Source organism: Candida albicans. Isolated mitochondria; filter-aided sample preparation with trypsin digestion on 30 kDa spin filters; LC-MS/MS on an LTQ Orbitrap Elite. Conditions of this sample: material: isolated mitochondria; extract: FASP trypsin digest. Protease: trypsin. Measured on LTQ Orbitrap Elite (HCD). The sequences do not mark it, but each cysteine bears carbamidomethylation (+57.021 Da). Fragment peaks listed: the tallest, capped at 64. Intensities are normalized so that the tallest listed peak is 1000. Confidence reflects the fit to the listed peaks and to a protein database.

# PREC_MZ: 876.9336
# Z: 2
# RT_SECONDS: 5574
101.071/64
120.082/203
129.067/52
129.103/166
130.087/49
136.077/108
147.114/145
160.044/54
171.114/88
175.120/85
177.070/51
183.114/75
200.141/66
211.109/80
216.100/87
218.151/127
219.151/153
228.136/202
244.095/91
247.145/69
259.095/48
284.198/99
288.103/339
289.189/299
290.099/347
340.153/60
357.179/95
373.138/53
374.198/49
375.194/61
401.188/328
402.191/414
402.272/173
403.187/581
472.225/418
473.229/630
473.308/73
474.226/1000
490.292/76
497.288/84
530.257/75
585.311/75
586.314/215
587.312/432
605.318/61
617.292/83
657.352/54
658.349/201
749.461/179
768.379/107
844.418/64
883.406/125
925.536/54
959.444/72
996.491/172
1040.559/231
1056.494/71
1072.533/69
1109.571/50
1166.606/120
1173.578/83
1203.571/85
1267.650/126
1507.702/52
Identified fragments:
147.114 y1
490.292 y4
605.318 y5
768.379 y6
883.406 y7
996.491 y8
1109.571 y9
1166.606 y10
1267.650 y11
228.136 b2
357.179 b3
129.103 y1-H2O
130.087 y1-NH3
587.312 y5-H2O
1507.702 y13-H2O
211.109 b2-NH3
340.153 b3-NH3
200.141 a2
284.198 int GII
373.138 int NEE
136.077 Imm-Y
Candidates:
  LNEETGIIDYDTLEK [99%]
Modifications: none | Precursor error: +3.5 ppm | Bond coverage: 11 of 14 | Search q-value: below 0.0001 | Residues whose order the peaks leave open: L1-N2, T12-E14
Another precursor seems to contribute: FVGNYTLDNLSPEER, charge 2, m/z 877.43; its peaks: y1 175.120, b2 247.145, y4 530.257, y5 617.292, y7 844.418, y8 959.444, y9 1072.533, y10 1173.578